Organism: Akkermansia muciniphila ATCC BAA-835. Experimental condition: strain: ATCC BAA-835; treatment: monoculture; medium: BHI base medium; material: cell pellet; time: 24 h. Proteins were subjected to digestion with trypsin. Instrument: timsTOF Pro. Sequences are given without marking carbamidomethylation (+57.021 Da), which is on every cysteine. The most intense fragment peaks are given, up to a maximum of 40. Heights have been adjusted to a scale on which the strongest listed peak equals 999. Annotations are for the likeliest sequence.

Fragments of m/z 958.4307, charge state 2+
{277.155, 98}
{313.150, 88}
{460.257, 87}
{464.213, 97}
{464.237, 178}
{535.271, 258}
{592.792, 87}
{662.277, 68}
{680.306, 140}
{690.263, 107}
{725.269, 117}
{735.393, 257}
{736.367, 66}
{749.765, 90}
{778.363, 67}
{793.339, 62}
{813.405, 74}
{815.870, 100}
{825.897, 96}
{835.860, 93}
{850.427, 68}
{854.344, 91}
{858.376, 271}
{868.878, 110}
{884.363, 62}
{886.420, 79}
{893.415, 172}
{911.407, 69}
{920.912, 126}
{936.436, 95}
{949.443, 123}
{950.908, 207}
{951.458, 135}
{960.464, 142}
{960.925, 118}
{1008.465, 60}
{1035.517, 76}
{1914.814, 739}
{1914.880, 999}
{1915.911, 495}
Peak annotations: 464.24 -> y4 | 535.27 -> y5 | 662.28 -> b6-H2O | 735.39 -> y7 | 858.38 -> y16^2 | 949.44 -> parent-H2O^2 | 1035.52 -> y9
Likeliest peptide: TVYSNDGGSWNTVASTEK (prob. 0.90)
Modifications: none | Formula: C81H122N22O32 | Calculated monoisotopic mass: 1914.8595 Da | Error: -6.6 ppm | Share of listed intensity explained: 19% | Bonds covered: 5 of 17 | Taxon: Akkermansia muciniphila | Observed mass: 1914.847 Da | Residues the ladder does not order: T1-V2, Y3-S9, W10-N11, T12-V13, S15-K18